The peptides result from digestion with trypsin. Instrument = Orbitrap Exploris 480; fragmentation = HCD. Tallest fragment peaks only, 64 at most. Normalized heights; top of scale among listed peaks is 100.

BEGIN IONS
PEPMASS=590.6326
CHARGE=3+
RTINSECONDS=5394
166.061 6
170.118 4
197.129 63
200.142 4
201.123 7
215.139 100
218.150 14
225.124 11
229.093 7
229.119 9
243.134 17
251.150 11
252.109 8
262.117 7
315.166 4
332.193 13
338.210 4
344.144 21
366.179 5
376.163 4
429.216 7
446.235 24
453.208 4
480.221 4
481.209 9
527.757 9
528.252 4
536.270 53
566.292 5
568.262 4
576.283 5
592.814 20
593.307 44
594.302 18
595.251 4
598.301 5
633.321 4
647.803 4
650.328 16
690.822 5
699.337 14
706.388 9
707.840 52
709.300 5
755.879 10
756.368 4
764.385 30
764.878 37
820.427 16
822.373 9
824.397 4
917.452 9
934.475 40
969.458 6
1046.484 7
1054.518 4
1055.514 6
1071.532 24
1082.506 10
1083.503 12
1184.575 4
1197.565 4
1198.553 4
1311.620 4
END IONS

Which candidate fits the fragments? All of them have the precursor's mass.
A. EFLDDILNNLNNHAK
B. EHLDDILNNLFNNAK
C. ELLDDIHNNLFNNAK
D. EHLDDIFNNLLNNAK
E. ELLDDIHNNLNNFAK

ELLDDIHNNLFNNAK, listed as C. b and y ions with a match: 1 for A, 7 for B, 14 for C, 3 for D and 12 for E.

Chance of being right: 0.99
Peak labels:
ion	m/z
y(2)	218.150
y(3)	332.193
y(4)	446.235
y(5)	593.307
y(6)	706.388
y(7)	820.427
y(8)	934.475
y(9)	1071.532
y(9)++	536.270
y(10)++	592.814
y(11)++	650.328
y(12)++	707.840
y(13)++	764.385
b(2)	243.134
y(2)-NH3	201.123
y(3)-NH3	315.166
y(5)-NH3	576.283
y(8)-NH3	917.452
y(9)-NH3	1054.518
y(9)-NH3++	527.757
b(2)-H2O	225.124
b(3)-H2O	338.210
b(5)-H2O	568.262
b(9)-H2O	1046.484
a(2)	215.139
internal-NN	229.093
internal-LD	229.119
internal-IH	251.150
internal-HN	252.109
internal-FN	262.117
internal-LDD	344.144
internal-DIH	366.179
internal-FNN	376.163
internal-DIHN	480.221